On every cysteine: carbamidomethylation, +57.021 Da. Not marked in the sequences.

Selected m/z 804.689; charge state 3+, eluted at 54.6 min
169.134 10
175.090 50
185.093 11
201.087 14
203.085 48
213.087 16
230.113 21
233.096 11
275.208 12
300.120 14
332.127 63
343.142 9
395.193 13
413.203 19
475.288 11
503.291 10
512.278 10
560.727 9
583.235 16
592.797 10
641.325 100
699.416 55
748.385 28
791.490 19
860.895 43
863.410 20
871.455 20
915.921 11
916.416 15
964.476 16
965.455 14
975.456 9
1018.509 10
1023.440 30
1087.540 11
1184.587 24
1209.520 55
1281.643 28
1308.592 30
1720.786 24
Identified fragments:
275.208: y2+
475.288: y4+
748.385: y7+
863.410: y8+
1023.440: y9+
1209.520: y10+
1308.592: y11+
1720.786: y15+
860.895: y15++
975.456: y17++
203.085: b2+
332.127: b3+
915.921: y16-H2O++
916.416: y16-NH3++
175.090: a2+
185.093: int PD-CO
201.087: int AE
213.087: int PD
230.113: int TQ
233.096: int MT
300.120: int PDS
413.203: int PDSI
Hits:
- MAEMTQPDSIVWCDGSEAEKK (confidence 0.99)
Mods: only the fixed ones
Intensity explained: 59%
Bonds covered: 11 of 20
Protein: Phosphoenolpyruvate carboxykinase [GTP] (pckG, Q1DCV2)
Organism: Myxococcus xanthus
Probable second peptide in the scan: GSVTTEVLQTNPPSEGDPVVQTR, 3+, precursor 804.41. Ions: y4+ 503.291, y6+ 699.416, y10+ 1087.540, y11+ 1184.587, y12+ 1281.643

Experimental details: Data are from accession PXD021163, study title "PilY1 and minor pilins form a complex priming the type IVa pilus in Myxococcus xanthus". The sample was taken from Myxococcus xanthus DK 1622. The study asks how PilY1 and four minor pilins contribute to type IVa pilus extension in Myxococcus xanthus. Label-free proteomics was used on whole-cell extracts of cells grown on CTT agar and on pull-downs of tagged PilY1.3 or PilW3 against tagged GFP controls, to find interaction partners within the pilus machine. Sample conditions: strain: DK1622 derivative. The digest was prepared with trypsin. Analysis was carried out on Q Exactive.